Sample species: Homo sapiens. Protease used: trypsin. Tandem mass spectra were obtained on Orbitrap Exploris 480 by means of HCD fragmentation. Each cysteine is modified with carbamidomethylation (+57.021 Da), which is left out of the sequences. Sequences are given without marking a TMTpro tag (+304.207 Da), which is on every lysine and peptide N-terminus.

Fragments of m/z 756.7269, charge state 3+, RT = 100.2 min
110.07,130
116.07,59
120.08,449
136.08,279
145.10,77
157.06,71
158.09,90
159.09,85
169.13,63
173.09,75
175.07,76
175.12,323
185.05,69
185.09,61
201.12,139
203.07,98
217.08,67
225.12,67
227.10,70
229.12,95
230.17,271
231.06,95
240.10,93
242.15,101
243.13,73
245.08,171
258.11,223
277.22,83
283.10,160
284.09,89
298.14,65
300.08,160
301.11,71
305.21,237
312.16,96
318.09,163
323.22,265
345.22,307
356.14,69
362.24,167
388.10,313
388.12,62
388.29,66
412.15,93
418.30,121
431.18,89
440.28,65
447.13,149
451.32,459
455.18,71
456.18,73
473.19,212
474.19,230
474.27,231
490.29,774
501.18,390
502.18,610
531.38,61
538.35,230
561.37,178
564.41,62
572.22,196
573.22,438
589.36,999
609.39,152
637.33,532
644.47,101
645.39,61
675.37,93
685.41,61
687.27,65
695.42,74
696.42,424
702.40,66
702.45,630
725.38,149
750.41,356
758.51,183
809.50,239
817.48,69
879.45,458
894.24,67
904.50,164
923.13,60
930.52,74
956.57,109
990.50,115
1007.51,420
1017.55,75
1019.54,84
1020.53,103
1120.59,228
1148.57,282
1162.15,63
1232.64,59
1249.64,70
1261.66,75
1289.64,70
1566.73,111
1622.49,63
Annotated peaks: 175.12 is y1+, 345.22 is y3+, 474.27 is y4+, 637.33 is y5+, 750.41 is y6+, 879.45 is y7+, 1007.51 is y8+, 1120.59 is y9+, 1249.64 is y10+, 1566.73 is y13+, 362.24 is b1+, 490.29 is b2+, 589.36 is b3+, 702.45 is b4+, 817.48 is b5+, 904.50 is b6+, 1019.54 is b7+, 1148.57 is b8+, 1261.66 is b9+, 158.09 is y1-NH3+, 990.50 is y8-NH3+, 685.41 is b4-NH3+, 561.37 is a3+, 175.07 is internal N(deam)S-CO, 185.05 is internal N(deam)S-H2O, 201.12 is internal LN(deam)-CO, 203.07 is internal N(deam)S, 217.08 is internal DE-CO, 225.12 is internal EL-H2O, 229.12 is internal LN(deam), 240.10 is internal QE-H2O, 242.15 is internal LQ, 243.13 is internal EL, 245.08 is internal DE, 258.11 is internal QE, 300.08 is internal N(deam)SD-H2O, 318.09 is internal N(deam)SD, 431.18 is internal LN(deam)SD, 447.13 is internal N(deam)SDE, 136.08 is Imm-Y, 305.21 is intact tag, 1020.53 is b7+ iso1
Ranked matches:
1. GQVLN(deam)SDELQELYEGLR, probability 99%
Mods: deamidation on N5; Precursor mass error: -0.8 ppm; Matched intensity: 52%; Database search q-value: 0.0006; Protein's organism: Homo sapiens; Neutral mass: 2267.159 Da